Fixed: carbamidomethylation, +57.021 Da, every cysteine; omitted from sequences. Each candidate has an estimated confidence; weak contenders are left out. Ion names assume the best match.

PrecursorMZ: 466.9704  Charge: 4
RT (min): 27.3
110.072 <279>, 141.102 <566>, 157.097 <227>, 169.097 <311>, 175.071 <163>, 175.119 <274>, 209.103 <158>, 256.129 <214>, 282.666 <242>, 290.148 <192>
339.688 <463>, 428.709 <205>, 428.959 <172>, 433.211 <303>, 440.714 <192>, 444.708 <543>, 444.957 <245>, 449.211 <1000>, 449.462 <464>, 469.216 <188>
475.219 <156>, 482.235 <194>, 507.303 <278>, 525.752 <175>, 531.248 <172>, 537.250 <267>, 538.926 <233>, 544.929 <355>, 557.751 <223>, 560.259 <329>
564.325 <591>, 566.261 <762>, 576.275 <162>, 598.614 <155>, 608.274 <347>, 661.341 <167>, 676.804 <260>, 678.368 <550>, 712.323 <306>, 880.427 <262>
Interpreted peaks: 175.119: y1, 507.303: y4, 564.325: y5, 282.666: y5++, 678.368: y6, 339.688: y6++, 880.427: y8, 440.714: y8++, 557.751: y10++, 608.274: y11++, 676.804: y12++, 712.323: y13++, 475.219: y13+++, 537.250: y15+++, 566.261: y16+++, 598.614: y17+++, 449.211: y17++++, 169.097: b2, 256.129: b3, 661.341: y6-NH3, 525.752: y10-CH4SO++, 576.275: y11-CH4SO++, 141.102: a2, 175.071: internal SS, 209.103: internal AH, 110.072: immonium H, 449.462: y17++++ isotope
Assignment: APSSVAHTSM(ox)SDNGGFKR (confidence 99%)
Chemical formula: C76H121N25O28S; Error: -0.5 ppm; Source protein: U5 small nuclear ribonucleoprotein TSSC4 (TSSC4, Q9Y5U2); Species: Homo sapiens; Neutral mass: 1863.852 Da; Order not fixed by the main ion series: S4-V5, S9-M10, S11-D12, G15-K17

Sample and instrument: Sample source (organism): Homo sapiens. Proteins were subjected to digestion with trypsin. Fragmentation by HCD.